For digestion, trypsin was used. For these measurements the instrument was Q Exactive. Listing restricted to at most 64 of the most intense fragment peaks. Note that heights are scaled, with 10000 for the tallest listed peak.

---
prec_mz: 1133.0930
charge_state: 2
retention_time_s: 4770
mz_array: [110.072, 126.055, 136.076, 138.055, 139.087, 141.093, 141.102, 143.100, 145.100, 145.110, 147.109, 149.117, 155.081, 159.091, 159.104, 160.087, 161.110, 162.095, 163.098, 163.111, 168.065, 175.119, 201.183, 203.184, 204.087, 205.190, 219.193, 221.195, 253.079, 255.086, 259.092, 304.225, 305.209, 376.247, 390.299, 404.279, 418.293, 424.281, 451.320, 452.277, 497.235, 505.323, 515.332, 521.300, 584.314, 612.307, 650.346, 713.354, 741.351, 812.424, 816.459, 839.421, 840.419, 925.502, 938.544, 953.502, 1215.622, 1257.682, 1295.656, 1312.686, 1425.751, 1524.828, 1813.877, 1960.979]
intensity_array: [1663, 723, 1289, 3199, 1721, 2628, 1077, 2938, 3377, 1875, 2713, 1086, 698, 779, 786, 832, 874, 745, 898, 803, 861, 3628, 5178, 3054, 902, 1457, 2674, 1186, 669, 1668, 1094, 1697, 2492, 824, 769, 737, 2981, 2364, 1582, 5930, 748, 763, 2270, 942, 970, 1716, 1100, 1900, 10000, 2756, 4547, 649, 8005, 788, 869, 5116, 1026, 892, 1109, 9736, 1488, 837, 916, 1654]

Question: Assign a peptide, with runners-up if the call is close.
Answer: [iTRAQ8plex]-FC[Carbamidomethyl]EVIPGLNDTAENLLR (secure, 99%)

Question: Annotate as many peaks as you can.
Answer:
m/z 741.351: b3+
m/z 1312.686: y12+
m/z 840.419: b4+
m/z 452.277: b1+
m/z 953.502: b5+
m/z 816.459: y7+
m/z 175.119: y1+
m/z 812.424: a4+
m/z 305.209: intact tag
m/z 424.281: a1+
m/z 515.332: y4+
m/z 713.354: a3+
m/z 612.307: b2+
m/z 1960.979: b15-NH3+
m/z 1425.751: y13+
m/z 1295.656: y12-NH3+
m/z 1215.622: y11+
m/z 584.314: a2+
m/z 1813.877: y16+
m/z 1524.828: y14+
m/z 925.502: a5+
m/z 497.235: internal-PGLND
m/z 155.081: internal-PG